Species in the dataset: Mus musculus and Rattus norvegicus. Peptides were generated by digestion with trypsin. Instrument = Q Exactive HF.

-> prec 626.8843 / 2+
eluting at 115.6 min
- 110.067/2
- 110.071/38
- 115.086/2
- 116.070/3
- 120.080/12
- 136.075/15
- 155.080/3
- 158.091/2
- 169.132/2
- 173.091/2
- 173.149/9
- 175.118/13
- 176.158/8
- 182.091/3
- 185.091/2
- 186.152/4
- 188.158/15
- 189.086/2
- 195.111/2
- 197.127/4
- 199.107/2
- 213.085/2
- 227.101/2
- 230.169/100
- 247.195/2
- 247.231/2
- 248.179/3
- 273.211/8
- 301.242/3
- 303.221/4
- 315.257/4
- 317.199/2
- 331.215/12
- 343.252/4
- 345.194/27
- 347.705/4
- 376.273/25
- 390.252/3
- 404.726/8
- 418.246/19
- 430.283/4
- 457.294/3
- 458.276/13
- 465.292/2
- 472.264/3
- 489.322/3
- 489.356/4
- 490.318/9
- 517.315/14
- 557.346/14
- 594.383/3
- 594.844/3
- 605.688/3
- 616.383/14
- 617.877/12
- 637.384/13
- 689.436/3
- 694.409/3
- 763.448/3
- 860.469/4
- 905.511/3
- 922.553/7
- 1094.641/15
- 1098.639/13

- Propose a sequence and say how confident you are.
  (+229.16)-TSVVFNK(+229.16) (confident)

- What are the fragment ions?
  120.080: immonium F, 230.169: cleaved tag, 303.221: a1, 331.215: b1, 376.273: y1, 390.252: a2, 418.246: b2, 489.322: a3, 490.318: y2, 517.315: b3, 616.383: b4, 617.877: precursor-H2O^2+, 637.384: y3, 763.448: b5, 860.469: b6-NH3, 922.553: y6